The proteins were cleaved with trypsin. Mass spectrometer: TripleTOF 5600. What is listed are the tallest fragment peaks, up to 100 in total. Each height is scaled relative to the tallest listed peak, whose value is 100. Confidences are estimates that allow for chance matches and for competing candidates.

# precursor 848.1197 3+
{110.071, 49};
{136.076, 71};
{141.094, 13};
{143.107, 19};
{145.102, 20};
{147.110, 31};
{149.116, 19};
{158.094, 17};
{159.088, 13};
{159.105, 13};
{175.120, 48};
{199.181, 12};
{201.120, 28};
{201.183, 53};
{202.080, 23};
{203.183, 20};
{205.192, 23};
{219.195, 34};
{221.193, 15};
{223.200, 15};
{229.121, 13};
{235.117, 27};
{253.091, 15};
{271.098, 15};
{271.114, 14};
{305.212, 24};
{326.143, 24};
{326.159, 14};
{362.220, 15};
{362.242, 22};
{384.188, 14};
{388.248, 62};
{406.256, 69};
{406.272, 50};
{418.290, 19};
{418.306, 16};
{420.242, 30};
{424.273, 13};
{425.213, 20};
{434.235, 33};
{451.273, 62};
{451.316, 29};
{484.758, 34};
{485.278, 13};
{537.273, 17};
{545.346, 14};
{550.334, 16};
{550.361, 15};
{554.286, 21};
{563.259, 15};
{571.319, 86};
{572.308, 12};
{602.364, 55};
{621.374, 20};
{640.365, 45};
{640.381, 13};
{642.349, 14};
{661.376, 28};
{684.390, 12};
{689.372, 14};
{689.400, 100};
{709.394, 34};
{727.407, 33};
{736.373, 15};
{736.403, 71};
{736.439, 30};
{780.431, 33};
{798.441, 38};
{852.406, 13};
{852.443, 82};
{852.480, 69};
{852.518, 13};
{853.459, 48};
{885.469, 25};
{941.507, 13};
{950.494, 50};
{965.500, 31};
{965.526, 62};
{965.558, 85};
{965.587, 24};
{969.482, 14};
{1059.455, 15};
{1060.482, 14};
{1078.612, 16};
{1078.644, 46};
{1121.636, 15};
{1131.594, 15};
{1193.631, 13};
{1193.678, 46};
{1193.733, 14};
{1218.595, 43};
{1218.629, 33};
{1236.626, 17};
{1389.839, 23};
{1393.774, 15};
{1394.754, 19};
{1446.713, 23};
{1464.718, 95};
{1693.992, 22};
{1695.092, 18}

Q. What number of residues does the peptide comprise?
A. Number of residues: 21.

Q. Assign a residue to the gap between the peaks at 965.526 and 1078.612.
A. A residue mass of 113.084, that of leucine or isoleucine (L/I), matches the observed gap of 113.086.

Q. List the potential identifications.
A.
1. (+304.21)-TPHSASTYSLDILYSGSGILR, 0.99

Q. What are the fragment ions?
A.
- 110.071: immonium H
- 136.076: immonium Y
- 158.094: y1-NH3
- 175.120: y1
- 202.080: int(GSG)
- 305.212: cleaved tag
- 406.256: b1
- 434.235: b6-H2O++
- 484.758: b7-H2O++
- 545.346: y5
- 602.364: y6
- 640.365: b3
- 689.400: y7
- 709.394: b4-H2O
- 727.407: b4
- 780.431: b5-H2O
- 798.441: b5
- 852.443: y8
- 885.469: b6
- 965.526: y9
- 1078.612: y10
- 1131.594: b8-H2O
- 1193.631: y11
- 1218.595: b9-H2O
- 1236.626: b9
- 1393.774: y13
- 1446.713: b11-H2O
- 1464.718: b11

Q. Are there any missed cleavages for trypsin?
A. None were missed.

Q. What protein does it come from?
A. Microsomal triglyceride transfer protein large subunit (MTTP, A0ABI7ZNJ9), residues 624 to 644.

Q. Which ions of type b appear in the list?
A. b1, b3, b4, b5, b6, b9 and b11.

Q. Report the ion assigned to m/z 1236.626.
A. The peak at m/z 1236.626 is b9: the first 9 residues (TPHSASTYS), charge 1+.